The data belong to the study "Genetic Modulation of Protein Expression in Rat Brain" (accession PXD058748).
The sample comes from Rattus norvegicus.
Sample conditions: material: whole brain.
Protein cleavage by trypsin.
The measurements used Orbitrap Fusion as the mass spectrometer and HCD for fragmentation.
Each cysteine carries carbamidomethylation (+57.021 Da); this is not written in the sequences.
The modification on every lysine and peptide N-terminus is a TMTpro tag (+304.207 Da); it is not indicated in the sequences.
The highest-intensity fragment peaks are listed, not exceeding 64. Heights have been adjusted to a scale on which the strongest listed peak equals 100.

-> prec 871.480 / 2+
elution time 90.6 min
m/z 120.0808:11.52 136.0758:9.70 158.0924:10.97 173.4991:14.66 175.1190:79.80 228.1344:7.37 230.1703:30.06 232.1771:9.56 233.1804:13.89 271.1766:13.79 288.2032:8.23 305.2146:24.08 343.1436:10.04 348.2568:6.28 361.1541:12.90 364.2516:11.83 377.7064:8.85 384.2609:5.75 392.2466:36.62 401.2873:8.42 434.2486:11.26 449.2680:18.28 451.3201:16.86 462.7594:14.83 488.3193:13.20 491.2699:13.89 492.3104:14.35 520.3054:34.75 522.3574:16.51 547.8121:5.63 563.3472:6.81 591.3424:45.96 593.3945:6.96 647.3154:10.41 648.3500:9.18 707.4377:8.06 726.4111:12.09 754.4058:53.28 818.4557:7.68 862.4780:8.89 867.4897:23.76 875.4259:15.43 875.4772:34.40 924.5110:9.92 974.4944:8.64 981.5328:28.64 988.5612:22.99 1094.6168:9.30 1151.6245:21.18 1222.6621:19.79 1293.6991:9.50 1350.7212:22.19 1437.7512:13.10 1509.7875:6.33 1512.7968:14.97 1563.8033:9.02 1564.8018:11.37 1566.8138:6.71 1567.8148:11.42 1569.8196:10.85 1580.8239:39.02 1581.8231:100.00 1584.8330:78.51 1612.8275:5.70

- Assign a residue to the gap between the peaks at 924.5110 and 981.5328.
  Subtraction gives 57.0218, which matches the residue mass of glycine (G) (57.0215).

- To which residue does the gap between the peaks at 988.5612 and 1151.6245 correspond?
  A gap of 163.0633 fits tyrosine (Y), residue mass 163.0633.

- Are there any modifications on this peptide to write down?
  No modification to report.

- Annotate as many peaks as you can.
  175.1190 -> y1 +R, 288.2032 -> y2 +L, 401.2873 -> y3 +L, 488.3193 -> y4 +S, 648.3500 -> y5 +C, 818.4557 -> y7 +GI, 875.4772 -> y8 +G, 988.5612 -> y9 +I, 1151.6245 -> y10 +Y, 1222.6621 -> y11 +A, 1293.6991 -> y12 +A, 1350.7212 -> y13 +G, 392.2466 -> b1 +S, 449.2680 -> b2 +G, 520.3054 -> b3 +A, 591.3424 -> b4 +A, 754.4058 -> b5 +Y, 867.4897 -> b6 +I, 924.5110 -> b7 +G, 981.5328 -> b8 +G, 1094.6168 -> b9 +I, 158.0924 -> y1-NH3, 271.1766 -> y2-NH3, 384.2609 -> y3-NH3, 364.2516 -> a1, 492.3104 -> a3, 563.3472 -> a4, 726.4111 -> a5, 862.4780 -> precursor-H2O++, 228.1344 -> int IGG, 343.1436 -> int ICS-H2O, 361.1541 -> int ICS, 136.0758 -> immonium Y, 305.2146 -> cleaved tag

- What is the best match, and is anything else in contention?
  SGAAYIGGICSLLR
Reliability: 99%
Competing matches: nothing close

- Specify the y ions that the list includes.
  y1, y2, y3, y4, y5, y7, y8, y9, y10, y11, y12 and y13.

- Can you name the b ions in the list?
  b1, b2, b3, b4, b5, b6, b7, b8 and b9.

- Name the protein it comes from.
  ADAM metallopeptidase domain 22 (Adam22, A0A8I5Y6E8), residues 337 to 350 (other genes whose proteins hold it: 2).